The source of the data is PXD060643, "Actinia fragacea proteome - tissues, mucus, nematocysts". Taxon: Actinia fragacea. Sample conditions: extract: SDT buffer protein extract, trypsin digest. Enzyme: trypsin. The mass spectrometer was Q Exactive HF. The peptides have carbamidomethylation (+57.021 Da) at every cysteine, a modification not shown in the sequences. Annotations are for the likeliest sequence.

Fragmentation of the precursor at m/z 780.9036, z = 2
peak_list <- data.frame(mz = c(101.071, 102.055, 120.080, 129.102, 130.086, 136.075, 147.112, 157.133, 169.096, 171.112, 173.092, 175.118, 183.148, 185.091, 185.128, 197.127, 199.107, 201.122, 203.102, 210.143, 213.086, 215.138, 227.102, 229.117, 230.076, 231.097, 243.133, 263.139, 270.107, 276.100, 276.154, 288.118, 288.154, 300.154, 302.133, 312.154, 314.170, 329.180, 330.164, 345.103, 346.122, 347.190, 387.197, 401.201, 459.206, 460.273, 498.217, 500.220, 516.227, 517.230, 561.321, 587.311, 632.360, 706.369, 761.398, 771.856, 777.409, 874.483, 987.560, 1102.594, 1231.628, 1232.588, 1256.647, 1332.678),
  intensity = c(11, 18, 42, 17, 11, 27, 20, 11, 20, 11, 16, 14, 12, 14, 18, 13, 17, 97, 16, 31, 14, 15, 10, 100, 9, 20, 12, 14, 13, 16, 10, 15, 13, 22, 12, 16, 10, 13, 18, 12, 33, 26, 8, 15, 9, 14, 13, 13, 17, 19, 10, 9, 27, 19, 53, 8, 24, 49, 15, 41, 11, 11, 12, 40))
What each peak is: 147.112: y1 +K | 276.154: y2 +E | 347.190: y3 +A | 460.273: y4 +I | 561.321: y5 +T | 632.360: y6 +A | 761.398: y7 +E | 874.483: y8 +L | 987.560: y9 +L | 1102.594: y10 +D | 1231.628: y11 +E | 1332.678: y12 +T | 229.117: b2 +VE | 330.164: b3 +T | 459.206: b4 +E | 129.102: y1-H2O | 130.086: y1-NH3 | 329.180: y3-H2O | 312.154: b3-H2O | 201.122: a2 | 157.133: int. IA-CO | 173.092: int. AT | 185.128: int. IA | 197.127: int. TI-H2O | 203.102: int. ET-CO | 213.086: int. ET-H2O | 215.138: int. TI | 231.097: int. ET | 243.133: int. LE | 302.133: int. EAT | 314.170: int. LEA | 346.122: int. TED | 102.055: imm(E)
Peptide: VETEDLLEATIAEK [0.99]
Mods: none
Molecular formula: C67H113N15O27
Precursor error: -0.2 ppm
Explained intensity: 62%
Cleavages seen: 12 of 13
From protein: CAP-Gly domain-containing linker protein 1-like (LOC116296118, A0A6P8I5A1)
Protein positions: 1295-1308
Observed mass: 1559.793 Da
Termini: one end was not made by the enzyme